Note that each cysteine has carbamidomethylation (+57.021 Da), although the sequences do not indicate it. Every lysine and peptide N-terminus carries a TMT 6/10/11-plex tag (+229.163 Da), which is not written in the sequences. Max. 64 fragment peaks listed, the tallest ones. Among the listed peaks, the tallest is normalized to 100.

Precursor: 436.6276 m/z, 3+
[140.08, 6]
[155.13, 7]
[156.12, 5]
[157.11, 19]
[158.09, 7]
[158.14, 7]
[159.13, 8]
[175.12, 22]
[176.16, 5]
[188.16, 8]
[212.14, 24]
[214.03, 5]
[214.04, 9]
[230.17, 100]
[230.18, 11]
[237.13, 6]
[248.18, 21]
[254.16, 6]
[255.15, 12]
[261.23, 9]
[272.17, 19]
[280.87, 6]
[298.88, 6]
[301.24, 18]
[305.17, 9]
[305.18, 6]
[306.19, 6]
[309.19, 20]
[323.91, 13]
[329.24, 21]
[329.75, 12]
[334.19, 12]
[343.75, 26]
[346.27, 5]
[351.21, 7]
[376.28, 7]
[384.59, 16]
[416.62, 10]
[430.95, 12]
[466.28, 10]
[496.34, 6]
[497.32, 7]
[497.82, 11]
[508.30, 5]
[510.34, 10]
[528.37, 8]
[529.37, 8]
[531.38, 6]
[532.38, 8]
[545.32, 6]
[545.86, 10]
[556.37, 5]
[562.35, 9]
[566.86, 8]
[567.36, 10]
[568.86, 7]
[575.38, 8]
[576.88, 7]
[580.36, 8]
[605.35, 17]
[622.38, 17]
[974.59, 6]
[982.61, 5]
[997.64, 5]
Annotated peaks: 157.11 [y1-H2O] | 158.09 [y1-NH3] | 175.12 [y1] | 230.17 [intact tag] | 254.16 [y2-H2O] | 255.15 [y2-NH3] | 272.17 [y2] | 301.24 [a1] | 329.24 [b1] | 343.75 [b2++] | 351.21 [internal-PPR] | 430.95 [prec-NH3+++] | 508.30 [y4-NH3] | 510.34 [b5-NH3++] | 605.35 [y5-NH3] | 622.38 [y5]
Best hit: VKPPRPR
Reliability: firm, 98%
Other contenders: none close
PTMs: only the fixed ones
Elemental formula: C54[13C]8H108N16[15N]2O12
Theoretical neutral mass: 1306.8603 Da
Precursor mass error: +0.5 ppm
Explained intensity: 43%
Backbone bonds with an ion: 4 of 6
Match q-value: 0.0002
Measured neutral mass: 1306.861 Da
Stretches of unproven order: P3-R5

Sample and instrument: Taxonomy: Mus musculus. Sample conditions: run type: fraction series; material: hippocampus; time: 12 months of age; extract: RIPA-insoluble fraction (8 M urea, 2% SDS); tmt mix: wild type and N40K transgenic; fraction: 28. Protein digestion was performed with trypsin. Run on Q Exactive HF, fragmented with HCD.